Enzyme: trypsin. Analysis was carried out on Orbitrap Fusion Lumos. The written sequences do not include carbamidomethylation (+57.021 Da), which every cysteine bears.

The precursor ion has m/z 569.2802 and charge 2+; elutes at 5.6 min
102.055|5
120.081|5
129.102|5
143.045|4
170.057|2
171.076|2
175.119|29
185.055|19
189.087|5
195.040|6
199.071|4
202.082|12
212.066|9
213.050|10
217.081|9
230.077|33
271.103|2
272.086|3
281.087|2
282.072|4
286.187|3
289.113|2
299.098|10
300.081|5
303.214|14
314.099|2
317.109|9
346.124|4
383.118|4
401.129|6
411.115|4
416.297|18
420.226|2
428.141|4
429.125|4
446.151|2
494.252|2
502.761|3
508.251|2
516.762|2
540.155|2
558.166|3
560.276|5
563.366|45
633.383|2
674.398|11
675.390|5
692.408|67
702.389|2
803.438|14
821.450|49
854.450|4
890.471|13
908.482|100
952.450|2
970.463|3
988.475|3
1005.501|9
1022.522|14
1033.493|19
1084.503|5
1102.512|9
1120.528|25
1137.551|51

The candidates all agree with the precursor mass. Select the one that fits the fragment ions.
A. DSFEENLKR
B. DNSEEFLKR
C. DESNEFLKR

Pick B, DNSEEFLKR. The number of matched b and y ions is 4 for A, 11 for B and 7 for C.

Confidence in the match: high, 99%
Assigned peaks: 175.119 y1, 303.214 y2, 416.297 y3, 563.366 y4, 692.408 y5, 821.450 y6, 908.482 y7, 1022.522 y8, 230.077 b2, 317.109 b3, 446.151 b4, 286.187 y2-NH3, 674.398 y5-H2O, 803.438 y6-H2O, 890.471 y7-H2O, 1005.501 y8-NH3, 502.761 y8-H2O++, 212.066 b2-H2O, 213.050 b2-NH3, 299.098 b3-H2O, 300.081 b3-NH3, 428.141 b4-H2O, 429.125 b4-NH3, 558.166 b5-NH3, 202.082 a2, 289.113 a3, 560.276 precursor-H2O++, 1137.551 precursor, 189.087 int(SE-CO), 199.071 int(SE-H2O), 217.081 int(SE), 346.124 int(SEE), 102.055 E immonium, 120.081 F immonium